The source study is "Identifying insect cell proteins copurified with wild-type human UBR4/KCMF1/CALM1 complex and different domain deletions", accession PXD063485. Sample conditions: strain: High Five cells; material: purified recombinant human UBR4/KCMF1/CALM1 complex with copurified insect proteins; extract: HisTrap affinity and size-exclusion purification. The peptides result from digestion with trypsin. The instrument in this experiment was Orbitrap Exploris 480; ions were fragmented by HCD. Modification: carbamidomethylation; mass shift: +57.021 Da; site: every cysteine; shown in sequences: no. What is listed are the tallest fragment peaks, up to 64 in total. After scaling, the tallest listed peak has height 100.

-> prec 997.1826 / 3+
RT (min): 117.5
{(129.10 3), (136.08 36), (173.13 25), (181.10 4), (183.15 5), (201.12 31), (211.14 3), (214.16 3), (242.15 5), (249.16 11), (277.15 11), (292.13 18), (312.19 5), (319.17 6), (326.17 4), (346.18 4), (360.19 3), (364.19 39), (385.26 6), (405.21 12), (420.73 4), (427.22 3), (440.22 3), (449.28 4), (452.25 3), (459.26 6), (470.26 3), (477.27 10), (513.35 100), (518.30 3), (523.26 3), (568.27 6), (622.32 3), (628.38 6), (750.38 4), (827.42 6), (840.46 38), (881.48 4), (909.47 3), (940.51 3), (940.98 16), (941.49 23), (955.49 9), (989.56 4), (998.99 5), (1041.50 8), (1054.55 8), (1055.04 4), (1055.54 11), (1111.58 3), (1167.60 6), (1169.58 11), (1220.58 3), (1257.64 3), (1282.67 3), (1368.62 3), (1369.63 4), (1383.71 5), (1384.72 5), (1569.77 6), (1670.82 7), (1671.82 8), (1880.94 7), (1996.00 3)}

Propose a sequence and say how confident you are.
TVYLYQIIDPITGETIDVDPDDPRLK
Certainty: 99%
Lower-ranked matches: nothing close

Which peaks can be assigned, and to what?
- y4, 513.35
- y5, 628.38
- y7, 840.46
- y7^2, 420.73
- y8, 955.49
- y9, 1054.55
- y10, 1169.58
- y11, 1282.67
- y12, 1383.71
- y14, 1569.77
- y15, 1670.82
- y17, 1880.94
- y17^2, 940.98
- y18, 1996.00
- y19^2, 1055.04
- y20^2, 1111.58
- b2, 201.12
- b3, 364.19
- b4, 477.27
- b7, 881.48
- y1-18, 129.10
- b3-18, 346.18
- b4-18, 459.26
- b5-18, 622.32
- b6-18, 750.38
- a2, 173.13
- a4, 449.28
- internal-PI-28, 183.15
- internal-PI, 211.14
- internal-QI-28, 214.16
- internal-QI, 242.15
- internal-YL-28, 249.16
- internal-YL, 277.15
- internal-YQ, 292.13
- internal-PIT, 312.19
- internal-IDP, 326.17
- internal-LYQ, 405.21
- internal-DPIT, 427.22
- internal-YLY, 440.22
- internal-QIID, 470.26
- internal-LYQI, 518.30
- internal-YLYQ, 568.27
- Imm-Y, 136.08
- y17^2 iso1, 941.49
- y12 iso1, 1384.72
- y15 iso1, 1671.82

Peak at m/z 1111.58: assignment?
Peak m/z 1111.58 -> y20^2: the last 20 residues (IIDPITGETIDVDPDDPRLK), charge 2+.

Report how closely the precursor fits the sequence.
m/z calculated: 997.1850. Resulting error: -2.4 ppm.